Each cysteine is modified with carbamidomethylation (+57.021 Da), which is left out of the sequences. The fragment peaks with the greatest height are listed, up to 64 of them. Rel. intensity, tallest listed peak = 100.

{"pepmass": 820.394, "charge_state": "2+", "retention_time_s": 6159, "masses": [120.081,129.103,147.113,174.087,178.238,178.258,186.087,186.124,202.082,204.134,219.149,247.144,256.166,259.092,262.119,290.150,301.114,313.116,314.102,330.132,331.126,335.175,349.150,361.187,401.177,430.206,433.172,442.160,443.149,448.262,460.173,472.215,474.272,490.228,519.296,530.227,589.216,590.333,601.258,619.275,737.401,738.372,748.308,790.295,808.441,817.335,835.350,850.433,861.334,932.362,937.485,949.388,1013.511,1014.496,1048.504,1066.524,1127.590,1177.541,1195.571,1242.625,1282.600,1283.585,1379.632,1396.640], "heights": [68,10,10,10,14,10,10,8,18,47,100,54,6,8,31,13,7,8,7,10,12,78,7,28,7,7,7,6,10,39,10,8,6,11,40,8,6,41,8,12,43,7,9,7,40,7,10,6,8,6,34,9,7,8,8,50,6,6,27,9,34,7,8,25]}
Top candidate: [Acetyl]-MALSNEEIERYSR
Reliability: 90%
Modifications: acetylation on the N-terminus | Molecular formula: C68H110N20O25S | Calculated monoisotopic mass: 1638.7672 Da | Explained intensity: 6% | Backbone bonds with an ion: 3 of 12 | Protein: UBA/THIF-type NAD/FAD binding fold protein (Moth_1970, Q2RH21) | Organism: Moorella thermoacetica | Neutral mass: 1638.773 Da
Assigned peaks:
| m/z | ion |
|---|---|
| 817.335 | b7 |
| 1177.541 | y9-H2O |
| 1195.571 | y9 |
| 1282.600 | y10 |

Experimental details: The origin of the sample is Moorella thermoacetica ATCC 39073. Experimental condition: strain: ATCC 39073. Peptides were generated by digestion with trypsin. For these measurements the instrument was Orbitrap Fusion Lumos and fragmentation was done by HCD.